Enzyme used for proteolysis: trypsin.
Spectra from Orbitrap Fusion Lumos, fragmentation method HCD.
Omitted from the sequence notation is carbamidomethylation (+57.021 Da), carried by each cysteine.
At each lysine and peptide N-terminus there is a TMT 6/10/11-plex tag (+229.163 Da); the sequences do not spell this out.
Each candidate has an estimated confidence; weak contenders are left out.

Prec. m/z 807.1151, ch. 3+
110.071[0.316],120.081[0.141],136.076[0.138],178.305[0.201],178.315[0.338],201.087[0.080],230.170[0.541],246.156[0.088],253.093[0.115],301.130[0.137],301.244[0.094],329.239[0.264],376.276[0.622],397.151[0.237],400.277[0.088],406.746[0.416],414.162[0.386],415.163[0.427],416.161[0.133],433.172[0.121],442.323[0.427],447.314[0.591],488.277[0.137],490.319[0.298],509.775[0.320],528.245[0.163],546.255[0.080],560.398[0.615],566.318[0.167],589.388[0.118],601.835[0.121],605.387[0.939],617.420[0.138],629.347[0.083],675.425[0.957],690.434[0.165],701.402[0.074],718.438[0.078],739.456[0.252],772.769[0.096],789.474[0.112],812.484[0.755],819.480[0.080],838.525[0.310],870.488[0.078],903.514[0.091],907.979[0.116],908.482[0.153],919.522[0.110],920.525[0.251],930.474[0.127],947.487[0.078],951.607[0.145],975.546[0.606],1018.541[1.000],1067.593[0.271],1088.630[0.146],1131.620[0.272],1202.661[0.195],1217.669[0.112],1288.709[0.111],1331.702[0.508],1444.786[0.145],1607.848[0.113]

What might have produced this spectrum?
  VIYPSNDIAEIYHDLAK | 99%

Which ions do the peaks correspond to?
ion	m/z
y1	376.276
y2	447.314
y3	560.398
y4	675.425
y5	812.484
y5(2+)	406.746
y6	975.546
y6(2+)	488.277
y7	1088.630
y8	1217.669
y9	1288.709
y10(2+)	701.402
y14(2+)	907.979
b1	329.239
b2	442.323
b3	605.387
b5	789.474
b6	903.514
b7	1018.541
b8	1131.620
b9	1202.661
b10	1331.702
b11	1444.786
b12	1607.848
b14(2+)	930.474
a1	301.244
int. AE	201.087
int. HD	253.093
int. YH	301.130
int. PSND	414.162
imm(H)	110.071
imm(Y)	136.076
whole tag	230.170
y14(2+)+i	908.482

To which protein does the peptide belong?
TRUD domain-containing protein (AN1_LOCUS11774, A0A654F5B2), residues 566 to 582 (shared; other genes: 3).

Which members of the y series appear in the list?
y1, y2, y3, y4, y5, y6, y7, y8, y9, y10 and y14.

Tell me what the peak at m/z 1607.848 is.
The peak at m/z 1607.848 is the ion b12, which here means the first 12 residues (VIYPSNDIAEIY), charge 1+.

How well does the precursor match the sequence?
The calculated value is m/z 807.1140, and the resulting error is +1.4 ppm.